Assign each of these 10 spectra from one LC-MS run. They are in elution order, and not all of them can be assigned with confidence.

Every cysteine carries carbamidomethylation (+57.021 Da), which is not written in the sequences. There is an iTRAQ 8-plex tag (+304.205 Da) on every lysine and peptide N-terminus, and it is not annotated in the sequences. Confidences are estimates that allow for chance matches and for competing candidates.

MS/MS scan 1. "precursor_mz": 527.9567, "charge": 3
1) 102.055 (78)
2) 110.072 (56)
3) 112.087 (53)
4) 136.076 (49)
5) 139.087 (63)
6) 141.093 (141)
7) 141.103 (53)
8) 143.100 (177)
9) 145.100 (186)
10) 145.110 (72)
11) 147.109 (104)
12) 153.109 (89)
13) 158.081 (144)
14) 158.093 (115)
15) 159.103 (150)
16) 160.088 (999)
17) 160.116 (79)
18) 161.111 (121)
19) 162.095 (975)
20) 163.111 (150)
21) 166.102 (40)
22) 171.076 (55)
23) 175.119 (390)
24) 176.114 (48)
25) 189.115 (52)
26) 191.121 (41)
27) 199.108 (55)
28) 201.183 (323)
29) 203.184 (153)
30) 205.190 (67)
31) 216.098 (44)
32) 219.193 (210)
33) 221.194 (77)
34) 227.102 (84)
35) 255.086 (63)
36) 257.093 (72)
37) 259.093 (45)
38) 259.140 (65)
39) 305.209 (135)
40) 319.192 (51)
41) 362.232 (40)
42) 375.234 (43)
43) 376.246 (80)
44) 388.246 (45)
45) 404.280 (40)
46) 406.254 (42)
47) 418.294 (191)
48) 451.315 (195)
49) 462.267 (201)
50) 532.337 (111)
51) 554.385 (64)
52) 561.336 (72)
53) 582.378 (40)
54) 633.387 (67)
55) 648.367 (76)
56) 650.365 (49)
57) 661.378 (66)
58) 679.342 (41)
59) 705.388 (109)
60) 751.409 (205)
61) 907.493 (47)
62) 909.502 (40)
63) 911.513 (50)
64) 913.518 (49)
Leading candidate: INENTGSVSVTR at M+1, 0.99
Backbone bonds with an ion: 9 of 11
Protein's organism: Homo sapiens
Marked peaks: 102.055 immonium E | 112.087 immonium R-NH3 | 158.093 y1-NH3+ | 175.119 y1+ | 259.140 y2-NH3+ | 375.234 y3+ | 418.294 b1+ | 462.267 y4+ | 532.337 b2+ | 561.336 y5+ | 633.387 a3+ | 648.367 y6+ | 661.378 b3+ | 705.388 y7+

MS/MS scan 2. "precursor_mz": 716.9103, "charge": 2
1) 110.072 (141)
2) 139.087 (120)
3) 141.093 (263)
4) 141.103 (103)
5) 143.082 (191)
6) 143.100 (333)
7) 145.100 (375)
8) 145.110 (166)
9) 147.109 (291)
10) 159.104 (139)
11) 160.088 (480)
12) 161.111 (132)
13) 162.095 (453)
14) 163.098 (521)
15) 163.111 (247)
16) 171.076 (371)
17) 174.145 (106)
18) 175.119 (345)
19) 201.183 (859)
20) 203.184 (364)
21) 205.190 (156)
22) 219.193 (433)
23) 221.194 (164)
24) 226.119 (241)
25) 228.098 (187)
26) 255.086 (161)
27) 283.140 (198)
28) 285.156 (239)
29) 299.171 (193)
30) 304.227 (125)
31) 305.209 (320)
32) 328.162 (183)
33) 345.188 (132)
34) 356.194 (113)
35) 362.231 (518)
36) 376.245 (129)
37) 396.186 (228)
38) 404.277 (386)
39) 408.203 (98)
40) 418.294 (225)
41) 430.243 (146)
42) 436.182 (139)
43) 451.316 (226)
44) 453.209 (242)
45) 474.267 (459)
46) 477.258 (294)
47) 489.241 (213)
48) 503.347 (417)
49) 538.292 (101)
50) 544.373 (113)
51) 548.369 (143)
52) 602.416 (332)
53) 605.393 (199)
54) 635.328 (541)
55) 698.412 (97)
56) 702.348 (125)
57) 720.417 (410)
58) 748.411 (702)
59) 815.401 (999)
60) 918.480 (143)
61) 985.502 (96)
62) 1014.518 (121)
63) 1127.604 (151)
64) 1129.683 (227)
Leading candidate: LTAGVPDTPTR at M+1, 0.45; none of these, 0.55
Marked peaks: 175.119 y1+ | 356.194 y3-NH3+ | 418.294 b1+ | 474.267 y4+ | 1014.518 y10+

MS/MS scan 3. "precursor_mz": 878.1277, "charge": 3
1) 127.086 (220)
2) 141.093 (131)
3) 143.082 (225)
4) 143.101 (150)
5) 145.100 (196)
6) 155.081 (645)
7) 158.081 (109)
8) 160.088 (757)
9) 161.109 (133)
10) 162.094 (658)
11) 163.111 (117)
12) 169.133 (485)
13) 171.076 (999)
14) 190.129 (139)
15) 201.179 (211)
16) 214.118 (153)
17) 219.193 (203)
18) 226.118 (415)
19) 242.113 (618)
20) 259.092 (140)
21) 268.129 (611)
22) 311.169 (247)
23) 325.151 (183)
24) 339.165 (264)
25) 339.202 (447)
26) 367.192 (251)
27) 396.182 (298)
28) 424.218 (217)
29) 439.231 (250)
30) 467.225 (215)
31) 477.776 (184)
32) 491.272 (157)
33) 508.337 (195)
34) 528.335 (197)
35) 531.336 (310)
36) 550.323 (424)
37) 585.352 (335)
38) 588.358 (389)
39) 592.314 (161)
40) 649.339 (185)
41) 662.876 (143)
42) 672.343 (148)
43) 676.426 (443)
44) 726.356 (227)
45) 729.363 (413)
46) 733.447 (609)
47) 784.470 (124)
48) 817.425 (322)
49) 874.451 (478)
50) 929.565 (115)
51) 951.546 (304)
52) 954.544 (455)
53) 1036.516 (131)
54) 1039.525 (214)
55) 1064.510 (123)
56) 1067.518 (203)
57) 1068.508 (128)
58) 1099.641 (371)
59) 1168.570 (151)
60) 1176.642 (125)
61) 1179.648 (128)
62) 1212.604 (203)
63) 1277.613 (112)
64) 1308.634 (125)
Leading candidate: VAGTGEGGLEEM[+15.9949]VEELNSGK at M+2, 0.30; SEVASGLQSATHPPGGTEPPRPR, 0.25; none of these, 0.45
Marked peaks (top candidate): 508.337 y2+ | 951.546 y6+ | 1179.648 y8+

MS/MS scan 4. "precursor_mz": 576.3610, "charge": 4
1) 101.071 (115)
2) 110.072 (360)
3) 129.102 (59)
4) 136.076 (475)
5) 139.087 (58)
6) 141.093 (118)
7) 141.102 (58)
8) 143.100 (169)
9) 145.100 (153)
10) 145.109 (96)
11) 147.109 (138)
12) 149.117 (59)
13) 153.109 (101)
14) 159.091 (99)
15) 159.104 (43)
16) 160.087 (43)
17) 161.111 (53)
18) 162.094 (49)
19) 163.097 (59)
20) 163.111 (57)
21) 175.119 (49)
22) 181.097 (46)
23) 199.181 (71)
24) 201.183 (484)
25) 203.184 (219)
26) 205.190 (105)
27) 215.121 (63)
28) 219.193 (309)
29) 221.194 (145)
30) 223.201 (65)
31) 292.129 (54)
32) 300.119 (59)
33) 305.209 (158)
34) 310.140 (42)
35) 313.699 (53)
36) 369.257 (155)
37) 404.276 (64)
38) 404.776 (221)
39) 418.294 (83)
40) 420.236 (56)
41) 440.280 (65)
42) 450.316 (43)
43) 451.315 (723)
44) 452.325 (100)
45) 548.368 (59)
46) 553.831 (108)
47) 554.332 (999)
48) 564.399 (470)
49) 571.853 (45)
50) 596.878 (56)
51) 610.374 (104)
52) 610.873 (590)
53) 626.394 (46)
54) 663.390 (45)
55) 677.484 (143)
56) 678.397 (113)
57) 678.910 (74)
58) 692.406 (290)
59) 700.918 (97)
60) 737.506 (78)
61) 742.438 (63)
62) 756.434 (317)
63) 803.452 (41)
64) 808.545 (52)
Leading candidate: KAPSDLYQIILK at M+1, 0.99
Backbone bonds with an ion: 9 of 11
Protein's organism: Homo sapiens
Marked peaks: 101.071 immonium Q | 136.076 immonium Y | 292.129 int. YQ | 300.119 int. PSD | 305.209 cleaved tag | 369.257 b1++ | 404.776 b2++ | 451.315 y1+ | 554.332 b5++ | 564.399 y2+ | 571.853 precursor-NH3++++ | 610.873 b6++ | 677.484 y3+ | 692.406 b7++ | 737.506 b1+ | 756.434 b8++ | 808.545 b2+

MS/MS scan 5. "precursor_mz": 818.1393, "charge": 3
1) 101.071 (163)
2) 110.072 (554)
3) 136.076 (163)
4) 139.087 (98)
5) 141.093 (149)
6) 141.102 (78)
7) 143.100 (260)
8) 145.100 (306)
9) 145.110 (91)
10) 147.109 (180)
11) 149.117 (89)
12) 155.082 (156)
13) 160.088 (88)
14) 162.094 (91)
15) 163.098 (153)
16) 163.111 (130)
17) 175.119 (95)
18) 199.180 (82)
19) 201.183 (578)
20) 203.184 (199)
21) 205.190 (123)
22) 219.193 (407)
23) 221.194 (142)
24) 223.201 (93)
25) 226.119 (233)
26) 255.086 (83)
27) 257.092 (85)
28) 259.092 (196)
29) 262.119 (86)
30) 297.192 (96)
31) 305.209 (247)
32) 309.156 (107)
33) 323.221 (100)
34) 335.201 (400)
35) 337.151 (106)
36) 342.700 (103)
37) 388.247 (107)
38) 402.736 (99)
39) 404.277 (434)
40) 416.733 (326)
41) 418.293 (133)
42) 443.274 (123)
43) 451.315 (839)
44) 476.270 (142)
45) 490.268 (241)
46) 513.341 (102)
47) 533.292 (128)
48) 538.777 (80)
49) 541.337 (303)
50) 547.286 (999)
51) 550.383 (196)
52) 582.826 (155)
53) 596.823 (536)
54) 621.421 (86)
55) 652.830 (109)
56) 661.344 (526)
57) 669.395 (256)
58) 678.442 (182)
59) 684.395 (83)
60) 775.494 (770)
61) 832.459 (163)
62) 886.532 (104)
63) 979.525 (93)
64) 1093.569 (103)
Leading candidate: VHQYFNVELIQPGAVK at M+2, 0.99
Backbone bonds with an ion: 13 of 15
Protein's organism: Homo sapiens
Marked peaks: 101.071 immonium Q | 110.072 immonium H | 136.076 immonium Y | 155.082 int. PG | 226.119 int. QP | 262.119 int. FN | 305.209 cleaved tag | 335.201 b3++ | 388.247 y5++ | 404.277 b1+ | 416.733 b4++ | 451.315 y1+ | 490.268 b5++ | 513.341 a2+ | 538.777 b6-NH3++ | 541.337 b2+ | 547.286 b6++ | 550.383 y2+ | 596.823 b7++ | 621.421 y3+ | 652.830 b8-NH3++ | 661.344 b8++ | 669.395 b3+ | 678.442 y4+ | 775.494 y5+ | 832.459 b4+ | 886.532 y6-NH3+ | 979.525 b5+ | 1093.569 b6+

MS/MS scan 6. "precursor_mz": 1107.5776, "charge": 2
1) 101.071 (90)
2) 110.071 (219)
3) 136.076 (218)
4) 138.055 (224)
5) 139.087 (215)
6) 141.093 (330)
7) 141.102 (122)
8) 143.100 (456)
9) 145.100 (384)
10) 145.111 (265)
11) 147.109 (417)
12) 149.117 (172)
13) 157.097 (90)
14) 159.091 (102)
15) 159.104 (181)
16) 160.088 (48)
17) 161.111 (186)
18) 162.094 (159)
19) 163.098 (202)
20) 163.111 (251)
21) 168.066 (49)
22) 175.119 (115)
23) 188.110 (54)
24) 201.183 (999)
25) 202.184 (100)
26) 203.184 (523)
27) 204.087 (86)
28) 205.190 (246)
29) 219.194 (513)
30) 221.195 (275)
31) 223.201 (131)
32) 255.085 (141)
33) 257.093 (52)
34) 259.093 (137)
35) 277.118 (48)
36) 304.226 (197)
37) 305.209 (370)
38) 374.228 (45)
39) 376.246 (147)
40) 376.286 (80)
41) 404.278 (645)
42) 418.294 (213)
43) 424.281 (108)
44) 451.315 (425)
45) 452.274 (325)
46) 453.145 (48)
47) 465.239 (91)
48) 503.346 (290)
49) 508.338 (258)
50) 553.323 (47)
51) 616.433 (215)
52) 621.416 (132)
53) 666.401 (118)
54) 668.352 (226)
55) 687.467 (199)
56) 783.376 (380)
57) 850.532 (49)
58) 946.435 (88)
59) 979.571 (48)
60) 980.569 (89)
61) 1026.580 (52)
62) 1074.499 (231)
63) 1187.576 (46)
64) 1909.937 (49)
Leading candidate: FTDDYQLFEELGK at M+1, 0.99
Backbone bonds with an ion: 10 of 12
Protein's organism: Homo sapiens
Marked peaks: 101.071 immonium Q | 136.076 immonium Y | 305.209 cleaved tag | 424.281 a1+ | 451.315 y1+ | 452.274 b1+ | 508.338 y2+ | 553.323 b2+ | 621.416 y3+ | 668.352 b3+ | 783.376 b4+ | 946.435 b5+ | 1026.580 y6+ | 1074.499 b6+ | 1187.576 b7+

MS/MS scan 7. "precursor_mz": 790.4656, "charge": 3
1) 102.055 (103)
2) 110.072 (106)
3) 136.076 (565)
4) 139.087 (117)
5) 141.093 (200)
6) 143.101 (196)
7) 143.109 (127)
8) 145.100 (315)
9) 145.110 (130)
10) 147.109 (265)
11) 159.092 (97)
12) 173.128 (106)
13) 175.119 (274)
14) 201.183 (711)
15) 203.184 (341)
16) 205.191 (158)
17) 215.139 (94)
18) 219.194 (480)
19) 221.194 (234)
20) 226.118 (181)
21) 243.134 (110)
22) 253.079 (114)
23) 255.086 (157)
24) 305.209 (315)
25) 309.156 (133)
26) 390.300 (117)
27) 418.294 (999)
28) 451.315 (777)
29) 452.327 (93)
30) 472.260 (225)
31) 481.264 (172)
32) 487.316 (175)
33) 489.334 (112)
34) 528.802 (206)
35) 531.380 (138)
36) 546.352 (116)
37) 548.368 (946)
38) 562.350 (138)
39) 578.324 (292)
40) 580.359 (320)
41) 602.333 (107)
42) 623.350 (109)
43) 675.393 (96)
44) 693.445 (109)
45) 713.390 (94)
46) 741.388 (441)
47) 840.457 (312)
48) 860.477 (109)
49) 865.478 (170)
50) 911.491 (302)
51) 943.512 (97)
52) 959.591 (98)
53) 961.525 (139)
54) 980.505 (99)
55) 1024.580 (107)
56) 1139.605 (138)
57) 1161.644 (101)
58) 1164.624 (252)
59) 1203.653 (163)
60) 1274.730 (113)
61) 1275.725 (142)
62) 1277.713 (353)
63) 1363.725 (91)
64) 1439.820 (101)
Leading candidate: LQEGQTLEFLVASVPK at M+2, 0.99
Backbone bonds with an ion: 8 of 15
Protein's organism: Homo sapiens
Marked peaks: 102.055 immonium E | 305.209 cleaved tag | 390.300 a1+ | 418.294 b1+ | 451.315 y1+ | 546.352 b2+ | 548.368 y2+ | 675.393 b3+ | 860.477 b5+ | 943.512 b6-H2O+ | 961.525 b6+ | 1203.653 b8+

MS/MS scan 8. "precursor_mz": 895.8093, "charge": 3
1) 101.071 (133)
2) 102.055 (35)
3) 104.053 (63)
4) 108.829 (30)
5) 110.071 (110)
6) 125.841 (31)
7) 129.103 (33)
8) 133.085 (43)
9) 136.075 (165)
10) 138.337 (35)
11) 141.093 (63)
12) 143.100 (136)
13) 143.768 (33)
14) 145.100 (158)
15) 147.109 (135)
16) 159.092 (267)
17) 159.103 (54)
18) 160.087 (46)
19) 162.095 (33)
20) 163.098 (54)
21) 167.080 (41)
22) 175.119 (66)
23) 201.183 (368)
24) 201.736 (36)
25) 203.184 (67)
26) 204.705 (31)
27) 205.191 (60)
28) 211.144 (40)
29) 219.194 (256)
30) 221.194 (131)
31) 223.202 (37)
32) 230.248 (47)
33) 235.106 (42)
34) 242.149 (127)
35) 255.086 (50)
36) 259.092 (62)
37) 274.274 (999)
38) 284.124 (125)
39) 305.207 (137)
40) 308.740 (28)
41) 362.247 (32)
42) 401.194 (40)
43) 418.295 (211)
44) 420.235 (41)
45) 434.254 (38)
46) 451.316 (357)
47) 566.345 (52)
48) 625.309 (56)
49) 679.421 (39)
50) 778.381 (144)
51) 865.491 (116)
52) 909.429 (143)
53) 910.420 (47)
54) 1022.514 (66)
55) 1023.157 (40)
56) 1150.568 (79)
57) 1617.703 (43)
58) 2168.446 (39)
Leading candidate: ETDQMLQVLQESLGELDK at M+1, 0.85; ETDQMLQVLQ[+0.9840]ESLGELDK, 0.10
Backbone bonds with an ion: 9 of 17
Protein's organism: Homo sapiens
Marked peaks (top candidate): 101.071 immonium Q | 102.055 immonium E | 104.053 immonium M | 434.254 b1+ | 451.316 y1+ | 566.345 y2+ | 679.421 y3+ | 778.381 b4+ | 865.491 y5+ | 909.429 b5+ | 1022.514 b6+ | 1150.568 b7+

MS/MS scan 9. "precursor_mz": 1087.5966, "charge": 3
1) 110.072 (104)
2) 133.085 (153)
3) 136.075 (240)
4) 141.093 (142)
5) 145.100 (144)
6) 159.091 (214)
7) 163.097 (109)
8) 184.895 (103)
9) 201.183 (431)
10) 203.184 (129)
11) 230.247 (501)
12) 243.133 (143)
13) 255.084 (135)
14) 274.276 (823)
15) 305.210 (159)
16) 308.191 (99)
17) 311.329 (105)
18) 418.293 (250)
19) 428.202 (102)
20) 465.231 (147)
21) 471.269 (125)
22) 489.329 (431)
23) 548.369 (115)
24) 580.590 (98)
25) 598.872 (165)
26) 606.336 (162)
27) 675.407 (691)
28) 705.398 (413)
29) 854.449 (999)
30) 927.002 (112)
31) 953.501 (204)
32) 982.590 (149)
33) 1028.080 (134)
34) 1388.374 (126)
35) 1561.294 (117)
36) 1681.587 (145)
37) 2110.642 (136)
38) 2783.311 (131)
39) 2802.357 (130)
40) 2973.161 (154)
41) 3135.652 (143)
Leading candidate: LAWPPLLTADSGYYVLELVPSAQPGAAR at M+1, 0.90
Backbone bonds with an ion: 7 of 27
Protein's organism: Homo sapiens
Marked peaks: 136.075 immonium Y | 159.091 immonium W | 305.210 cleaved tag | 308.191 int. PPL | 418.293 b1+ | 471.269 y5+ | 489.329 b2+ | 675.407 b3+ | 854.449 y9+ | 953.501 y10+ | 982.590 b6+

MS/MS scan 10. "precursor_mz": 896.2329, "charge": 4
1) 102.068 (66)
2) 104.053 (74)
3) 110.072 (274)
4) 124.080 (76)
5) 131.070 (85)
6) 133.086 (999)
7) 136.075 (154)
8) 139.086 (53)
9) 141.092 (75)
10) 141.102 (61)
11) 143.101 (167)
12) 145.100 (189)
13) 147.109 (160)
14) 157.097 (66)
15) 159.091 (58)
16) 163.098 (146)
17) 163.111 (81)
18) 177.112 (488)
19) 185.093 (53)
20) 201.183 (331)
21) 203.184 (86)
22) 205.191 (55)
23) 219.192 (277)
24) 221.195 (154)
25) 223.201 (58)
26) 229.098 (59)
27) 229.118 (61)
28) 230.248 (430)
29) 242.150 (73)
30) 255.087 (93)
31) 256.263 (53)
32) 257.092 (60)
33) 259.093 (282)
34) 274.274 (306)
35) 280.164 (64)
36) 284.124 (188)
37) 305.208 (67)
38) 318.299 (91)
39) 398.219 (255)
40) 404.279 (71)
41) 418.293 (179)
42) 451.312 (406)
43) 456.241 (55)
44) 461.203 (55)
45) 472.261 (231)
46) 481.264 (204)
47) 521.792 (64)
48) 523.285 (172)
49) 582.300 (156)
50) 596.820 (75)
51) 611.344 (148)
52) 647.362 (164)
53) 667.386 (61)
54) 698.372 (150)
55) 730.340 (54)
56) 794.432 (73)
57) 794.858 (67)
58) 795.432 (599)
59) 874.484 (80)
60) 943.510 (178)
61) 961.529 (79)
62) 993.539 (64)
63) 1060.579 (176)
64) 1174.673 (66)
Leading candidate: LNDLNSVLVMPTFHVPFTDLQVPSCK at M+2, 0.85; none of these, 0.15
Backbone bonds with an ion: 10 of 25
Protein's organism: Homo sapiens
Marked peaks: 104.053 immonium M | 110.072 immonium H | 305.208 cleaved tag | 398.219 y4++ | 418.293 b1+ | 451.312 y1+ | 456.241 int. DLQV | 461.203 int. PFTD | 582.300 int. PTFHV | 611.344 y2+ | 647.362 b3+ | 698.372 y3+ | 795.432 y4+ | 874.484 b5+ | 943.510 b14++ | 961.529 b6+ | 1060.579 b7+

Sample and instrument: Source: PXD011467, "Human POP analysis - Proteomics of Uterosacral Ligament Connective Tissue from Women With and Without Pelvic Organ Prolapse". The sample was prepared from Homo sapiens. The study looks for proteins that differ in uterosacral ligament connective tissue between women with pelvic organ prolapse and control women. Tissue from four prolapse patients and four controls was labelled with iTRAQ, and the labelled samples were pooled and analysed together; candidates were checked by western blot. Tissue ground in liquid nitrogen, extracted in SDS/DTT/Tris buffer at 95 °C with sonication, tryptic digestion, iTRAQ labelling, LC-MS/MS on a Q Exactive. Sample conditions: material: uterosacral ligament connective tissue. Cleavage enzyme: trypsin. The mass spectrometer used for acquisition was Q Exactive.